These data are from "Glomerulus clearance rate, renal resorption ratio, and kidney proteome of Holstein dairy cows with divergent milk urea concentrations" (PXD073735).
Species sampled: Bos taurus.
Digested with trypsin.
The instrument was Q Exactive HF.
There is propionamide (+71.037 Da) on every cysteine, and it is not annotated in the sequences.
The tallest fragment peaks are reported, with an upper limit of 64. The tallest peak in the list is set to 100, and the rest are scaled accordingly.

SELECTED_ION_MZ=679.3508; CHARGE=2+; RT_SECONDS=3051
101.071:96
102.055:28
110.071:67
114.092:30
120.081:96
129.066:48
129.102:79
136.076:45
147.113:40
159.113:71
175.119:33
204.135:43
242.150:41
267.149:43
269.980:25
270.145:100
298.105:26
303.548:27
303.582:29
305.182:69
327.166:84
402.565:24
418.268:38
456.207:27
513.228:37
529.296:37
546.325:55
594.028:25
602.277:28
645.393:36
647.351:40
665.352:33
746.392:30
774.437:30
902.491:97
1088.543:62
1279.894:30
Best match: (fo)-LQGEGAEVQLTGK
Chance of being right: 90%
Also possible: none
Mods: formylation on the N-terminus
Molecular formula: C57H96N16O22
Calculated monoisotopic mass: 1356.6885 Da
Matched intensity: 58%
Bonds covered: 11 of 12
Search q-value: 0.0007
Source protein: L-serine deaminase (SDSL, A5PKH5)
Taxon: Bos taurus
Order not fixed by the main ion series: L1-Q2
Matched peaks: 147.11 (y1) | 204.14 (y2) | 305.18 (y3) | 418.27 (y4) | 546.33 (y5) | 645.39 (y6) | 774.44 (y7) | 902.49 (y9) | 270.15 (b2) | 327.17 (b3) | 456.21 (b4) | 513.23 (b5) | 129.10 (y1-18) | 529.30 (y5-17) | 114.09 (a1) | 242.15 (a2) | 129.07 (int GA) | 101.07 (imm Q) | 102.06 (imm E)